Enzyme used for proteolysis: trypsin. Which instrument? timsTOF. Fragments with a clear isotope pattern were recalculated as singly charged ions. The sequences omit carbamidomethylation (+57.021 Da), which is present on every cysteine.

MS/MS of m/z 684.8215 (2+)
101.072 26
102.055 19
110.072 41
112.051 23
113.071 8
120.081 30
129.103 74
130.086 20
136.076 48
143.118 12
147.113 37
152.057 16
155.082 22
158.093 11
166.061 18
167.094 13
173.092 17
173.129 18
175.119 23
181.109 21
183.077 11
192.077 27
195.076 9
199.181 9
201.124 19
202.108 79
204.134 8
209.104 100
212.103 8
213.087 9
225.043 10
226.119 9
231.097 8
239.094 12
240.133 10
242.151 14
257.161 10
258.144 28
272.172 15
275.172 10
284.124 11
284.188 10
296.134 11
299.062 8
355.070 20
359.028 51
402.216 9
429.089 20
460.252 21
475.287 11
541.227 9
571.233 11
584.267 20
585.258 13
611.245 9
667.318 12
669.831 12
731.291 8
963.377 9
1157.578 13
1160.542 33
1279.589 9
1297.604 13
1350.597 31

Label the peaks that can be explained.
| m/z | ion |
|---|---|
| 147.113 | y1 |
| 275.172 | y2 |
| 475.287 | y4 |
| 1160.542 | y9 |
| 1297.604 | y10 |
| 209.104 | b2 |
| 296.134 | b3 |
| 731.291 | b6 |
| 129.103 | y1-H2O |
| 130.086 | y1-NH3 |
| 257.161 | y2-H2O |
| 258.144 | y2-NH3 |
| 1279.589 | y10-H2O |
| 963.377 | b8-H2O |
| 181.109 | a2 |
| 101.072 | immonium Q |
| 110.072 | immonium H |
| 120.081 | immonium F |
| 136.076 | immonium Y |

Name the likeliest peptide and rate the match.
{"AHSCFQYSIQK": 0.99}

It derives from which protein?
Isocitrate dehydrogenase [NADP], mitochondrial (Idh2, P54071), residues 232 to 242.

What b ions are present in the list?
b2, b3 and b6.

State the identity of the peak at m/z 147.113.
Peak at m/z 147.113, assigned y1: the last residue (K), charge 1+.